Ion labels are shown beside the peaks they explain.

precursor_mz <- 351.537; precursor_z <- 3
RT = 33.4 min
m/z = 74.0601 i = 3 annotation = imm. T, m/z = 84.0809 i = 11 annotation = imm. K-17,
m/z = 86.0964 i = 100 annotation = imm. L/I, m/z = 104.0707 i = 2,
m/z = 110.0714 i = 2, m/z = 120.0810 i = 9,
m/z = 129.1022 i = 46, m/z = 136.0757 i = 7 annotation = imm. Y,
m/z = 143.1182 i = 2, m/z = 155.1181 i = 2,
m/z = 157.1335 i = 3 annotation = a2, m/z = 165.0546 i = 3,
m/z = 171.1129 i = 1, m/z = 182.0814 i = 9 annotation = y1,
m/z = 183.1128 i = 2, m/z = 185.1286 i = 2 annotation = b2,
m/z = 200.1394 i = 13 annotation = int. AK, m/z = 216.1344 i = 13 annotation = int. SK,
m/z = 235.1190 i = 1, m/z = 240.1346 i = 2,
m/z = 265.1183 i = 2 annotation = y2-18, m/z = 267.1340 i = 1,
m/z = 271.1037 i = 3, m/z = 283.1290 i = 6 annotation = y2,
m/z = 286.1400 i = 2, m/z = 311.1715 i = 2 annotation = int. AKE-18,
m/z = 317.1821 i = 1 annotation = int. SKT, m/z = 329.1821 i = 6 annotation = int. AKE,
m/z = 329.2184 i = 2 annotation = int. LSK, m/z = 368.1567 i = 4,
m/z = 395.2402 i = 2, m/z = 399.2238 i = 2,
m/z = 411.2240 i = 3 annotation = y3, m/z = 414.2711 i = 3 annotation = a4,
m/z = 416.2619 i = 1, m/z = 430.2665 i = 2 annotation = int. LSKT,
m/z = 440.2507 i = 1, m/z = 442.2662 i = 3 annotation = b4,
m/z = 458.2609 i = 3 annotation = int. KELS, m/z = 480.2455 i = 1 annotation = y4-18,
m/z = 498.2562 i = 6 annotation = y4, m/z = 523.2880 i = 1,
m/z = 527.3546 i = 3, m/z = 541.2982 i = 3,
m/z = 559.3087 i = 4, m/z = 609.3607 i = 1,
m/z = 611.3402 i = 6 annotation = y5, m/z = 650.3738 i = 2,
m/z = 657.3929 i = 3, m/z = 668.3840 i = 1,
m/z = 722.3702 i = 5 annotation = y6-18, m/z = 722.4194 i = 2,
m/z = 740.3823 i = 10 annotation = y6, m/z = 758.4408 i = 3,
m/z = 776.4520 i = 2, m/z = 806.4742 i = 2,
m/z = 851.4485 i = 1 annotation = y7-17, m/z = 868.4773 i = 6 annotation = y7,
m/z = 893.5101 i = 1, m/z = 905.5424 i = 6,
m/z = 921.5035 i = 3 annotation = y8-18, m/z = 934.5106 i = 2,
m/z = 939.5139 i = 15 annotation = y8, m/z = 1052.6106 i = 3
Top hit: IAKELSKTY - confident
Mods: none; Theoretical neutral mass: 1051.5914 Da; Explained intensity: 66%; Cleavages seen: 8 of 8; Organism: Homo sapiens; Neutral mass: 1051.589 Da

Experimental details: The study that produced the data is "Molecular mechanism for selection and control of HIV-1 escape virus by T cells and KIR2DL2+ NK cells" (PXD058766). The study's record names Homo sapiens and Human immunodeficiency virus 1. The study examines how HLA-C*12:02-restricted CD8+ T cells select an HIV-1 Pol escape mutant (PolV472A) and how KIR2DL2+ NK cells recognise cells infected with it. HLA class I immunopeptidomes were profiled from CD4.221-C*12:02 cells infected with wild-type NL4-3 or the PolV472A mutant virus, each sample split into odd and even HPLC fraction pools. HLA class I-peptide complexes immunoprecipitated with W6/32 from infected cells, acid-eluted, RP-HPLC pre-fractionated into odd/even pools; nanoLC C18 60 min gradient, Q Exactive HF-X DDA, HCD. The sample: strain: CD4.221-C*12:02; material: B lymphoblastoid cells; treatment: HIV-1 NL4-3 PolV472A infection; genotype: virus Pol V472A mutant; time: 3 days post infection; extract: HLA class I peptides (W6/32 immunoprecipitation); fraction: even fraction pool. The peptides were not produced by a protease digestion step.